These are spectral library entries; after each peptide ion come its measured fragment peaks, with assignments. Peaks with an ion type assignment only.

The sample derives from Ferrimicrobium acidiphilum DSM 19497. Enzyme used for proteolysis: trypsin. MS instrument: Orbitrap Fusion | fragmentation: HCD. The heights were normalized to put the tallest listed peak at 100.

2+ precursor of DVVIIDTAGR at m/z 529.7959
173.091 1 internal-TA
185.165 14 internal-VI-CO
187.108 39 a2
199.181 1 internal-II-CO
213.160 11 internal-VI
215.103 54 b2
227.176 1 internal-II
232.140 2 y2
303.177 2 y3
314.171 51 b3
316.672 2 y6^2
373.214 1 y7^2
399.261 2 a4
404.226 16 y4
422.748 3 y8^2
427.255 13 b4
441.272 2 internal-VIID
501.245 1 y5-H2O
519.252 36 y5
614.327 2 y6-H2O
615.314 1 y6-NH3
632.336 100 y6
728.395 1 y7-NH3
745.420 88 y7
844.488 48 y8
Confidence in the match: 0.99

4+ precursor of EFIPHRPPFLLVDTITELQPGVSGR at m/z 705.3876
213.087 2 internal-TE-H2O
231.098 4 internal-TE
242.150 4 internal-LQ
277.119 5 b2
286.662 18 y6^2
319.173 4 y3
341.686 3 y7-H2O^2
344.183 2 internal-ITE
390.203 2 b3
418.242 2 y4
475.263 8 y5
572.317 100 y6
626.349 3 b16^3
674.383 4 b11^2
682.365 2 y7-H2O
683.350 7 y7-NH3
700.375 18 y7
723.919 5 b12^2
772.425 2 b13-H2O^2
780.417 4 b6
781.430 12 b13^2
796.434 2 y8-NH3
813.460 7 y8
822.951 19 b14-H2O^2
831.955 25 b14^2
879.492 10 b15-H2O^2
888.497 8 b15^2
930.015 21 b16-H2O^2
939.021 7 b16^2
942.502 3 y9
994.538 17 b17-H2O^2
1003.542 20 b17^2
1043.549 4 y10
1060.083 5 b18^2
1124.115 3 b19^2
1124.614 5 b19^2 13C
1172.646 1 b20^2
1347.758 2 b11
Confidence in the match: 0.99

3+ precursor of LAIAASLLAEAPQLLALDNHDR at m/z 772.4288
157.133 8 a2
175.118 4 y1
185.128 21 b2
226.118 4 internal-PQ
256.165 13 internal-AIA
298.212 17 b3
314.170 5 internal-LAE
327.202 17 internal-AIAA
339.203 5 internal-PQL
343.197 6 internal-IAAS
369.250 11 b4
412.291 4 a5
440.286 5 b5
509.308 13 b6-H2O
527.319 14 b6
541.248 11 y4
622.393 10 b7-H2O
640.403 14 b7
646.342 67 y11^2
656.274 13 y5
681.862 34 y12^2
737.380 7 y13-H2O^2
746.382 29 y13^2
753.486 5 b8
769.361 19 y6
781.902 68 y14^2
829.438 3 y15-H2O^2
838.444 71 y15^2
840.399 39 y7
894.986 22 y16^2
938.503 44 y17^2
953.484 29 y8
974.021 41 y18^2
1000.537 4 y19-H2O^2
1009.539 41 y19^2
1066.082 10 y20^2
1066.575 20 y9
1194.628 5 y10
1274.646 4 y11-NH3
1291.678 100 y11
1362.715 24 y12
1491.757 15 y13
1562.793 13 y14
Confidence in the match: 0.99

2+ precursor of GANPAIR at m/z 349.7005
86.098 4 L/I immonium
87.057 51 N immonium
101.072 38 a2
129.068 24 b2
141.104 2 internal-PA-CO
158.094 2 y1-NH3
169.100 6 internal-PA
175.122 20 y1
184.109 1 internal-NP-CO
186.090 4 internal-AN
212.105 2 internal-NP
226.086 3 b3-NH3
228.654 32 y4^2
243.114 4 b3
271.181 4 y2-NH3
282.184 2 internal-PAI
285.675 1 y5^2
288.208 7 y2
342.218 2 y3-NH3
359.247 17 y3
438.292 1 y4-H2O
439.275 7 y4-NH3
456.302 100 y4
553.321 6 y5-NH3
570.347 26 y5
Confidence in the match: 0.99